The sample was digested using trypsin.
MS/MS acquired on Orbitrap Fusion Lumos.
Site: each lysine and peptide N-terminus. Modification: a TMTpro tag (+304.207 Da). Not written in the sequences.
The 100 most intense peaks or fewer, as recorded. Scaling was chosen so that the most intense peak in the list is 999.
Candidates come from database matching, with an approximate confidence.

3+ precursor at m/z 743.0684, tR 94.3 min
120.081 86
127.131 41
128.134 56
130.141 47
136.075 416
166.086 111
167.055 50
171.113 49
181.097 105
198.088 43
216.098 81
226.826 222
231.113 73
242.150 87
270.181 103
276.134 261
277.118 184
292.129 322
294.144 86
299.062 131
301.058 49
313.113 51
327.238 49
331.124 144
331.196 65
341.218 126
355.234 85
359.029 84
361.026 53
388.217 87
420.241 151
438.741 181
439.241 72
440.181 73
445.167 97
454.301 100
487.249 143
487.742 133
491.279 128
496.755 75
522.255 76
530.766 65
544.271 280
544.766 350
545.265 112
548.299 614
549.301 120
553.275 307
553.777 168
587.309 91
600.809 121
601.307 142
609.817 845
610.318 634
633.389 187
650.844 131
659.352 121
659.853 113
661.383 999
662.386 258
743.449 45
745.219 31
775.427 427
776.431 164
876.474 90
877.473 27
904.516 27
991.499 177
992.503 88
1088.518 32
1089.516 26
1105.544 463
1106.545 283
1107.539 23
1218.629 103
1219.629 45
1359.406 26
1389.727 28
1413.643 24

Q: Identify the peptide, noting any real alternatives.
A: DAGINTDNIVALGLVYQF [almost certain]

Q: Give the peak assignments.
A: 120.081: imm. F | 127.131: reporter | 128.134: reporter | 130.141: reporter | 136.075: imm. Y | 166.086: y1 | 171.113: internal GI | 198.088: internal NT-H2O | 216.098: internal NT | 242.150: internal AGI | 270.181: internal GLV | 276.134: y2-H2O | 277.118: y2-NH3 | 292.129: internal YQ | 294.144: y2 | 313.113: internal NTD-H2O | 331.124: internal NTD | 341.218: internal VALG | 355.234: internal ALGL | 420.241: b1 | 440.181: y3-NH3 | 445.167: internal NTDN | 491.279: b2 | 548.299: b3 | 549.301: b3 isotope | 633.389: a4 | 661.383: b4 | 662.386: b4 isotope | 775.427: b5 | 776.431: b5 isotope | 876.474: b6 | 877.473: b6 isotope | 991.499: b7 | 992.503: b7 isotope | 1088.518: b8-NH3 | 1089.516: b8-NH3 isotope | 1105.544: b8 | 1106.545: b8 isotope | 1107.539: b8 2nd isotope | 1218.629: b9 | 1219.629: b9 isotope